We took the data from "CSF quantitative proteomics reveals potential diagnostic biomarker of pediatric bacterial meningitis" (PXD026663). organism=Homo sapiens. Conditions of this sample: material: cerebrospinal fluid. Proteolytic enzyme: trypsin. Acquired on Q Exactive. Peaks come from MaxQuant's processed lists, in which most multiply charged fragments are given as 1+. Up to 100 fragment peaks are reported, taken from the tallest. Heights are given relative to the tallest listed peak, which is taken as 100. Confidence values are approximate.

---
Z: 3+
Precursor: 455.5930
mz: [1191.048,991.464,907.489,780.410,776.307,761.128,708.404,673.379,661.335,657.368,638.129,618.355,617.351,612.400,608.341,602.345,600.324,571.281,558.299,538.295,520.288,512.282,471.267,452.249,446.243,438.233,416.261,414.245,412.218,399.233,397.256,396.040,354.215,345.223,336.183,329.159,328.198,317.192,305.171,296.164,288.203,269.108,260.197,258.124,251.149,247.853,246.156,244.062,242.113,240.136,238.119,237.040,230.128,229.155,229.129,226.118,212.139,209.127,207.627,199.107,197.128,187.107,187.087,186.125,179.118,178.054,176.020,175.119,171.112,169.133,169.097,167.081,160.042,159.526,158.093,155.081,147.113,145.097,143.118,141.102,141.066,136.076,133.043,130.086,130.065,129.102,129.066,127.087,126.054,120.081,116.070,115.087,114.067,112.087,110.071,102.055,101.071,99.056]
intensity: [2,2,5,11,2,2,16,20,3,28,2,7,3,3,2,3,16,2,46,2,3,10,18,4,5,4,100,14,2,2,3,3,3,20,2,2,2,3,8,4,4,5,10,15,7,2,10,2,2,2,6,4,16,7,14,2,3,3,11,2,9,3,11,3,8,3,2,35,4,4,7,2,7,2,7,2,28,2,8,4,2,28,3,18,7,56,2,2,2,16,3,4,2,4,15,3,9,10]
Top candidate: [Carbamidomethyl]-AKPSAPVVSGPAAR, probability 80%; AK[Carbamidomethyl]PSAPVVSGPAAR, probability 5%
Fragment annotation for the leading candidate:
101.071,a1
112.087,imm. R-NH3
120.081,b2-H2O++
129.066,b1
158.093,y1-NH3
169.097,b3-NH3++
175.119,y1
207.627,y4++
226.118,internal GPA
229.129,y2-NH3
240.136,b2-NH3
242.113,internal SGP
246.156,y2
296.164,b6-H2O++
305.171,b6++
317.192,y3
354.215,b3
414.245,y4
452.249,internal PSAPV
471.267,y5
512.282,b5
558.299,y6
657.368,y7
708.404,b7